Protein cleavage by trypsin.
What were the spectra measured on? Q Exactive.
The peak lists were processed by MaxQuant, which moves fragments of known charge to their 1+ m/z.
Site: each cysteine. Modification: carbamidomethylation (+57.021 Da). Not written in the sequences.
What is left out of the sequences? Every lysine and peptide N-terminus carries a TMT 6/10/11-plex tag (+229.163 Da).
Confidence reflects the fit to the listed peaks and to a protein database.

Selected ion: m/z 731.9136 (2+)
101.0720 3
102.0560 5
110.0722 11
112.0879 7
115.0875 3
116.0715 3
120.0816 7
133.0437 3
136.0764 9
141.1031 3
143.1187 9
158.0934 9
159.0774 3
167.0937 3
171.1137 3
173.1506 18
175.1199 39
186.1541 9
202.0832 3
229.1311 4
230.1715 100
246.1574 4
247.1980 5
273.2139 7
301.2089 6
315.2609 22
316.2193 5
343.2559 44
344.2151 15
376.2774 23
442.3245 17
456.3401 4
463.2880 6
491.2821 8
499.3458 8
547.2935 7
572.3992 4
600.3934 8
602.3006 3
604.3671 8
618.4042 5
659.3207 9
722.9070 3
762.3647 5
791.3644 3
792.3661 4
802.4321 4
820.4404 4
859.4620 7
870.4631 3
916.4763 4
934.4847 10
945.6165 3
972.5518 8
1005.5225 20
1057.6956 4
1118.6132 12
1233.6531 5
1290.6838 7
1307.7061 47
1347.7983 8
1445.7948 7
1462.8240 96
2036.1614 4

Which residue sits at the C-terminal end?
Arginine, symbol R.

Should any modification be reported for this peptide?
None.

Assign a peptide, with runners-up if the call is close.
1) NFIESNALVAR, very high

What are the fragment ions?
E immonium 102.0560, R-NH3 immonium 112.0879, F immonium 120.0816, y(1)-NH3+ 158.0934, y(1)+ 175.1199, y(2)-NH3+ 229.1311, whole tag 230.1715, y(2)+ 246.1574, a(1)+ 316.2193, b(1)+ 344.2151, a(2)+ 463.2880, b(2)+ 491.2821, b(3)+ 604.3671, prec-H2O++ 722.9070, b(5)-H2O+ 802.4321, b(5)+ 820.4404, y(8)+ 859.4620, b(6)-H2O+ 916.4763, b(6)+ 934.4847, y(9)+ 972.5518, b(7)+ 1005.5225, b(8)+ 1118.6132, prec+ 1462.8240

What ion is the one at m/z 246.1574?
Peak m/z 246.1574 -> y(2)+: the last 2 residues (AR), charge 1+.

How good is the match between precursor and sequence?
m/z calculated: 731.9144. Resulting error: -1.1 ppm.

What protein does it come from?
DNA gyrase subunit B (gyrB, Q0KFR6), residues 827 to 837.